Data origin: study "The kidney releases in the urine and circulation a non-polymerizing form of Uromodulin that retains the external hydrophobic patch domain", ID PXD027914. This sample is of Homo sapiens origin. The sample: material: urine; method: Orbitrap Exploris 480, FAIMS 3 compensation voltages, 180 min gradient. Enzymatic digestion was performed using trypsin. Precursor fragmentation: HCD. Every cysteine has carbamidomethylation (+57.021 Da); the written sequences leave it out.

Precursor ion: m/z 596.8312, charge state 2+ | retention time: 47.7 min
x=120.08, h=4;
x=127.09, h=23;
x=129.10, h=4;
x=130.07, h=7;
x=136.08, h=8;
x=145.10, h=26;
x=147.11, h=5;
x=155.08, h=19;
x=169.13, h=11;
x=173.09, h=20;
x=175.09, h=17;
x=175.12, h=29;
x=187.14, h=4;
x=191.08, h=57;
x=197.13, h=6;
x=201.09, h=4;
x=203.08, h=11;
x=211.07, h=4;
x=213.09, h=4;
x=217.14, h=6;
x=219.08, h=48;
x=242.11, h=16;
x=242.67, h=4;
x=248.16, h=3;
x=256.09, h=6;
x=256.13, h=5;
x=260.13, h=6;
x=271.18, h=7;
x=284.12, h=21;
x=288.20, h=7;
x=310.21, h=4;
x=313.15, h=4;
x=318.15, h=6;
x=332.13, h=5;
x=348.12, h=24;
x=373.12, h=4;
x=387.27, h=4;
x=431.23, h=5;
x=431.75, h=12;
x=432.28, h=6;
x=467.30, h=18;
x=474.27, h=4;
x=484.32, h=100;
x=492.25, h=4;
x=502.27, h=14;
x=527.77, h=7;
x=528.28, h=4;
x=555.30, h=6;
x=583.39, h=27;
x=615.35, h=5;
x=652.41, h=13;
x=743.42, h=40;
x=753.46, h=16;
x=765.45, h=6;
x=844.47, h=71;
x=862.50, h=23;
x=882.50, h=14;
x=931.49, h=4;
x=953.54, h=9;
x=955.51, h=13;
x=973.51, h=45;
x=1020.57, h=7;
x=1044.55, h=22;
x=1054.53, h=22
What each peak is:
* 147.11 = y1
* 248.16 = y2
* 432.28 = y4
* 765.45 = y7
* 862.50 = y8
* 431.75 = y8++
* 1020.57 = y10
* 173.09 = b2
* 260.13 = b3
* 129.10 = y1-H2O
* 502.27 = y10-NH3++
* 155.08 = b2-H2O
* 242.11 = b3-H2O
* 313.15 = b4-H2O
* 145.10 = a2
* 136.08 = imm. Y
Peptide call: TASAPGYLAITK - 0.99
Modified residues: none
Elemental formula: C54H89N13O17
Monoisotopic mass: 1191.6499 Da
Precursor error: -1.8 ppm
Observed mass: 1191.648 Da
Cleavage: one end was not made by the enzyme